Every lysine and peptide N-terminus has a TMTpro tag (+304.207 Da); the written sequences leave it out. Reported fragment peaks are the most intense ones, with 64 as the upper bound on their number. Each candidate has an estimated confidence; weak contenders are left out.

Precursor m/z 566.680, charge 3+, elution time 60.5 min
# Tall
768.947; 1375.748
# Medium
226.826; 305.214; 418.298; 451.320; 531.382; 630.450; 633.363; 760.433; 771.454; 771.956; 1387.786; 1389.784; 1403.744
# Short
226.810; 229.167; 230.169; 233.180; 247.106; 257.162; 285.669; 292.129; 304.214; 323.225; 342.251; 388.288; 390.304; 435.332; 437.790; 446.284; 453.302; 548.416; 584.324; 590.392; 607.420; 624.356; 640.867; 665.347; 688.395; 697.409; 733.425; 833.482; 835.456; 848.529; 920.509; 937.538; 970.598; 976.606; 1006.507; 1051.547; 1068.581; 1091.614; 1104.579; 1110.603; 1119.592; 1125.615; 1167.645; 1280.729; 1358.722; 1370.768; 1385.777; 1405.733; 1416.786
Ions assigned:
ion	m/z
y2²⁺	304.214
whole tag	305.214
a1	390.304
b1	418.298
y1	451.320
b2	531.382
y7²⁺	584.324
y2-NH3	590.392
y2	607.420
b8²⁺	624.356
b3	630.450
y8²⁺	640.867
y4-NH3	833.482
b5	848.529
y5-NH3	920.509
y5	937.538
y6-NH3	1051.547
y6	1068.581
b7	1091.614
y7	1167.645
y8	1280.729
Leading candidate: ILVMSQDRK (confident, 99%)
Modified residues: only the fixed ones; Elemental formula: C62[13C]14H134N16[15N]4O20S; Calculated monoisotopic mass: 1697.0155 Da; Explained intensity: 25%

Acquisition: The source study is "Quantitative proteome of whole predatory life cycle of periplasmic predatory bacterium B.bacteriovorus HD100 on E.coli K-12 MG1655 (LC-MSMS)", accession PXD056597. In terms of species, the sample is from Bdellovibrio bacteriovorus HD100. The sample: strain: HD100 and K-12 MG1655; material: cell pellet; genotype: wild type; medium: Ca/HEPES buffer. Digested with trypsin. The peptides were measured on Orbitrap Fusion Lumos.